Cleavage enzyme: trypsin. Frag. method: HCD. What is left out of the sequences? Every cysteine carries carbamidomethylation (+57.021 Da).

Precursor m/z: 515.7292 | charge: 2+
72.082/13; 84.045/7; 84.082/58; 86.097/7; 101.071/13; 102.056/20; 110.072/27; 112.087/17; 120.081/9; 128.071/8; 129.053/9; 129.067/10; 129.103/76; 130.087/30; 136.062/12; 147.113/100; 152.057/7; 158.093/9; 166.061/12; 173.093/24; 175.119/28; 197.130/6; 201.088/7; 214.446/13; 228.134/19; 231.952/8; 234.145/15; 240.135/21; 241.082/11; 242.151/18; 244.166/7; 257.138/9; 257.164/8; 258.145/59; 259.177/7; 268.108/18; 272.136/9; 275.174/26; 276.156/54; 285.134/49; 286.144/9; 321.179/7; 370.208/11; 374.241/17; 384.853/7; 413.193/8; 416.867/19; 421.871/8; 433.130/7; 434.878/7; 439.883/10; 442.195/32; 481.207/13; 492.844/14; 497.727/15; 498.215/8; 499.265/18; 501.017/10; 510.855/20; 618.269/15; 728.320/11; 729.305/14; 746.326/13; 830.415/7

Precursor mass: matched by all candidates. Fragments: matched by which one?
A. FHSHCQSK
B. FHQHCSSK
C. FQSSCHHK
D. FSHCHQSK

(B)
How many b and y ions does each candidate match? 5 for A, 9 for B, 2 for C and 4 for D.

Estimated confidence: 99%
Matched peaks:
imm. Q-NH3	84.05
imm. K-NH3	84.08
imm. Q	101.07
imm. H	110.07
imm. F	120.08
y1-H2O	129.10
y1-NH3	130.09
y1	147.11
y2	234.15
a2	257.14
b2	285.13
y3	321.18
b3	413.19
y7^2	442.20
y4	481.21
y5	618.27
y6-H2O	728.32
y6-NH3	729.31
y6	746.33